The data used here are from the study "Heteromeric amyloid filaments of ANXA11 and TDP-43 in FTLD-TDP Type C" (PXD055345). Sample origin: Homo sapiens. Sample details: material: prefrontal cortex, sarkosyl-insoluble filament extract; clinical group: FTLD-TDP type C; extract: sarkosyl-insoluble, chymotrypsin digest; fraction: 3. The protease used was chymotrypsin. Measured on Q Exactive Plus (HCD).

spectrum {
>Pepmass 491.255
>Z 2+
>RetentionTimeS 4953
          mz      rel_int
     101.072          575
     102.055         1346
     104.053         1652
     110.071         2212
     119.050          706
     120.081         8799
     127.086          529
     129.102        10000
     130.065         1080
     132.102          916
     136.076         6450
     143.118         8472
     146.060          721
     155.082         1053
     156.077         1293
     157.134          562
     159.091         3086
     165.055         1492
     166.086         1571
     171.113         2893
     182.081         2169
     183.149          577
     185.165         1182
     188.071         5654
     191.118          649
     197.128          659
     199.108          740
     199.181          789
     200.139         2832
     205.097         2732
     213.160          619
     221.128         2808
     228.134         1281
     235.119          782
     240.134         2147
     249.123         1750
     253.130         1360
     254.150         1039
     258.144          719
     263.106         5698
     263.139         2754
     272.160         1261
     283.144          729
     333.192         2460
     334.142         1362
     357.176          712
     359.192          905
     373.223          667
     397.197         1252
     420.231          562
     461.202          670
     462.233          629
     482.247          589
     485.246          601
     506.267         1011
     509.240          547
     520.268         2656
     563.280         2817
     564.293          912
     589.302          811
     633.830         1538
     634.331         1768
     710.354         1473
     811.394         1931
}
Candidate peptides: {"GLTFTEKW": "firm, 99%"}
Modified residues: none | Molecular formula: C47H68N10O13 | Intensity explained: 36% | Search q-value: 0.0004 | Neutral mass: 980.495 Da
Fragment annotation: 205.10 is y1; 333.19 is y2; 462.23 is y3; 563.28 is y4; 710.35 is y5; 811.39 is y6; 171.11 is b2; 272.16 is b3; 520.27 is b5; 397.20 is y6-H2O++; 254.15 is b3-H2O; 143.12 is a2; 482.25 is precursor-H2O++; 359.19 is int(TEK); 102.06 is imm. E; 120.08 is imm. F; 159.09 is imm. W